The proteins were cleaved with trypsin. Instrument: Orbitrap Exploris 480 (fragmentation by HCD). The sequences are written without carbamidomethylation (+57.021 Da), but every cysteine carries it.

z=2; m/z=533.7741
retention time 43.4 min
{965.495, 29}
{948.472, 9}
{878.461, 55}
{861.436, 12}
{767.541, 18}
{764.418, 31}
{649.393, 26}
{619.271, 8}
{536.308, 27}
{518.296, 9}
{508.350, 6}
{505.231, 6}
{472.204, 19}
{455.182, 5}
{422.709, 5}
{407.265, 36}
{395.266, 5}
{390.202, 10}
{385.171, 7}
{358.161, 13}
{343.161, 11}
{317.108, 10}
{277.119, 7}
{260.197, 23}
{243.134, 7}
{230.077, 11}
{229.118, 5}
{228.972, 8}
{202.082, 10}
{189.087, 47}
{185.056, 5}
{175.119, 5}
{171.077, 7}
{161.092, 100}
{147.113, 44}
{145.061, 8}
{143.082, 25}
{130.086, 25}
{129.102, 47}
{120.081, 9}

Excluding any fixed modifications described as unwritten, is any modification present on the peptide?
Nope.

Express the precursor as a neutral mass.
1065.534 Da, the result of (m/z minus 1.00728) times 2.

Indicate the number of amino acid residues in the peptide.
It has 9 residues.

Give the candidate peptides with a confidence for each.
TSNDLEFLK, probability 99%

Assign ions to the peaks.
[(120.081, "imm(F)"), (129.102, "y(1)-H2O"), (130.086, "y(1)-NH3"), (147.113, "y(1)"), (161.092, "a(2)"), (171.077, "b(2)-H2O"), (189.087, "b(2)"), (202.082, "int. SN"), (229.118, "int. DL"), (230.077, "int. ND"), (243.134, "int. LE"), (260.197, "y(2)"), (277.119, "int. EF"), (317.108, "int. SND"), (343.161, "int. NDL"), (358.161, "int. DLE"), (390.202, "int. LEF"), (407.265, "y(3)"), (472.204, "int. NDLE"), (505.231, "int. DLEF"), (518.296, "y(4)-H2O"), (536.308, "y(4)"), (649.393, "y(5)"), (764.418, "y(6)"), (861.436, "y(7)-NH3"), (878.461, "y(7)"), (948.472, "y(8)-NH3"), (965.495, "y(8)")]

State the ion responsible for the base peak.
At m/z 161.092 the ion is a(2), which denotes the first 2 residues (TS), charge 1+, minus CO.

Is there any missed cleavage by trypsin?
Zero.